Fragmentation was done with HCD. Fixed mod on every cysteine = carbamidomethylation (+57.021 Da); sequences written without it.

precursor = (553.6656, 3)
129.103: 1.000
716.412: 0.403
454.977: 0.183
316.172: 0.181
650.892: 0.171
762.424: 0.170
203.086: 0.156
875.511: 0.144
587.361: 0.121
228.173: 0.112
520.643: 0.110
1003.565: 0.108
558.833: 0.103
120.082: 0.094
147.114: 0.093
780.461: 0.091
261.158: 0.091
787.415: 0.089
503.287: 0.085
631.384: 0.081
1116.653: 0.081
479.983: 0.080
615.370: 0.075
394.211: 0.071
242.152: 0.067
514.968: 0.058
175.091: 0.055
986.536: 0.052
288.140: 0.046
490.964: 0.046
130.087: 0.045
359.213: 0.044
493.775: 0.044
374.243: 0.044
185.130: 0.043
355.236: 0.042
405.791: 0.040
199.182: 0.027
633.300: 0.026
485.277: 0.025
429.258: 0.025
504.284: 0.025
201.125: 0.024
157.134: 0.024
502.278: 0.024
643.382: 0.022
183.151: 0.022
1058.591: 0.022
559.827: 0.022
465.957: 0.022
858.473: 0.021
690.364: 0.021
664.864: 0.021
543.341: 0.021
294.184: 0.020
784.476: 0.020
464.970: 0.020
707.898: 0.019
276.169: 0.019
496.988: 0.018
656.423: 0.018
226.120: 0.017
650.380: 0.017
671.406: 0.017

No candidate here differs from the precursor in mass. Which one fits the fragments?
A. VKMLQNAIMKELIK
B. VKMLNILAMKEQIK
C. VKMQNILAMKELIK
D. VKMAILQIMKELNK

VKMAILQIMKELNK, candidate D.

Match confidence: almost certain
Peak labels: 147.114 y1 +K, 261.158 y2 +N, 374.243 y3 +L, 503.287 y4 +E, 631.384 y5 +K, 762.424 y6 +M, 875.511 y7 +I, 1003.565 y8 +Q, 1116.653 y9 +L, 558.833 y9^2+, 615.370 y10^2+ +I, 650.892 y11^2+ +A, 716.412 y12^2+ +M, 780.461 y13^2+ +K, 520.643 y13^3+, 228.173 b2 +VK, 359.213 b3 +M, 543.341 b5 +AI, 656.423 b6 +L, 784.476 b7 +Q, 643.382 b11^2+, 129.103 y1-H2O, 130.087 y1-NH3, 485.277 y4-H2O, 429.258 y7-H2O^2+, 986.536 y8-NH3, 493.775 y8-NH3^2+, 707.898 y12-NH3^2+, 157.134 internal-AI-CO, 175.091 internal-MA-CO, 185.130 internal-AI, 203.086 internal-MA, 242.152 internal-LQ, 316.172 internal-MAI, 355.236 internal-ILQ, 502.278 internal-IMKE